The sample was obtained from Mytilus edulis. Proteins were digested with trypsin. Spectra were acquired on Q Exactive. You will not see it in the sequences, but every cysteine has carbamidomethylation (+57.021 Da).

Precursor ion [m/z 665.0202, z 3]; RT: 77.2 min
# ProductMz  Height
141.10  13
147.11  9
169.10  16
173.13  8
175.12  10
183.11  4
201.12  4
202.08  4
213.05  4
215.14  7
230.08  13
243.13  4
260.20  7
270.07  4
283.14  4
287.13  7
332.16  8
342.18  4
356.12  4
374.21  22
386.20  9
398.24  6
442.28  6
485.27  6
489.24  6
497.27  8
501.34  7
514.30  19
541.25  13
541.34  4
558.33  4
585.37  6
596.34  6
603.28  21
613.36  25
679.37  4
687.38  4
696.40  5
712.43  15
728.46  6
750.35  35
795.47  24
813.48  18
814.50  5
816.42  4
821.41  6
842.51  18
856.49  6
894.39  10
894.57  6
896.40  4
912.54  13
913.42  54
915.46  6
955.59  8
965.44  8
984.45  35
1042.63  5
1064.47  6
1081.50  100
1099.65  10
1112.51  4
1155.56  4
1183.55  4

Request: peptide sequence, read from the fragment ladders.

Since the precursor at m/z 665.0202 has charge 3+, its neutral mass is 1992.039 Da.

y series (read from the C-terminus; start 19.018, water plus a proton):
y1 175.12: +156.10 = R
y3 374.21: +199.09 = maybe A + Q; order not shown
y4 489.24: +115.03 = D
y5 603.28: +114.04 = N
y6 750.35: +147.07 = F
y7 913.42: +163.07 = Y
y8 984.45: +71.03 = A
y9 1081.50: +97.05 = P
Gap between the last y ion and the whole peptide (MH+): 911.55 = a stretch of undetermined residues

b series read N-terminus first; origin at a proton (1.007):
b? 514.30: +513.29 = a stretch of undetermined residues
b? 613.36: +99.06 = V
b? 712.43: +99.07 = V
b? 813.48: +101.05 = T
b? 912.54: +99.06 = V

These singly charged ions give only part of the sequence: {513.29}VVTVPAYFND{199.09}R.

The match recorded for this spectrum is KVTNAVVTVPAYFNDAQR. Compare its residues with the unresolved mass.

513.29 = KVTNA (calculated 513.291)
199.09 = AQ (calculated 199.096)
Its calculated mass is 1992.043 Da, and the precursor gives 1992.039.

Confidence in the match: confident, 99%
Fragment ions: 141.10 (internal-PA-CO) | 169.10 (internal-PA) | 173.13 (internal-VT-CO) | 175.12 (y1) | 183.11 (internal-VT-H2O) | 201.12 (internal-VT) | 202.08 (internal-ND-CO) | 230.08 (internal-ND) | 287.13 (internal-TNA) | 332.16 (internal-PAY) | 374.21 (y3) | 386.20 (internal-VTNA) | 398.24 (b8-H2O 2+) | 489.24 (y4) | 497.27 (b5-NH3) | 514.30 (b5) | 541.25 (y9 2+) | 585.37 (a6) | 596.34 (b6-NH3) | 603.28 (y5) | 613.36 (b6) | 712.43 (b7) | 750.35 (y6) | 795.47 (b8-H2O) | 813.48 (b8) | 912.54 (b9) | 913.42 (y7) | 984.45 (y8) | 1064.47 (y9-NH3) | 1081.50 (y9)